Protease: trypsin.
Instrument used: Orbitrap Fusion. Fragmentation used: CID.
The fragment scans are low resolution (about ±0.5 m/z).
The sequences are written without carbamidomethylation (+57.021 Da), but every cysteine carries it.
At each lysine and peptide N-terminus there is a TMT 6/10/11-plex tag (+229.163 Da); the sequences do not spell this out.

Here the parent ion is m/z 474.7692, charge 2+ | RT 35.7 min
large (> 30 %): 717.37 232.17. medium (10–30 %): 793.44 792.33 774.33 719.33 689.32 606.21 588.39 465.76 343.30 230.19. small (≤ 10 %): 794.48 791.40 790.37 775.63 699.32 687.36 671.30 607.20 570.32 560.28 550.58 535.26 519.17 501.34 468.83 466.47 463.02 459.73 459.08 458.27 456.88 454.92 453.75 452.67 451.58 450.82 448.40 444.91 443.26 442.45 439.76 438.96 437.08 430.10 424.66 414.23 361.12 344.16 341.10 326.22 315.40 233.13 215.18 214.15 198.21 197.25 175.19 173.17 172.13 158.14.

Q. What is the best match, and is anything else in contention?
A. IASSEGR
Probability correct: 99%

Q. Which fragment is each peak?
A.
158.14 → y1-NH3
175.19 → y1
215.18 → y2-NH3
232.17 → y2
315.40 → a1
343.30 → b1
414.23 → b2
448.40 → y4
465.76 → precursor-H2O++
501.34 → b3
535.26 → y5
570.32 → b4-H2O
588.39 → b4
606.21 → y6
607.20 → y6 13C
699.32 → b5-H2O
717.37 → b5
774.33 → b6

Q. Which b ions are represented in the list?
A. b1, b2, b3, b4, b5 and b6.

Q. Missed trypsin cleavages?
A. The peptide contains none.

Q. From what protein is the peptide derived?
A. Nucleolin S homeolog (PAPYR_8034, A0ABQ8UBH7), residues 200 to 206.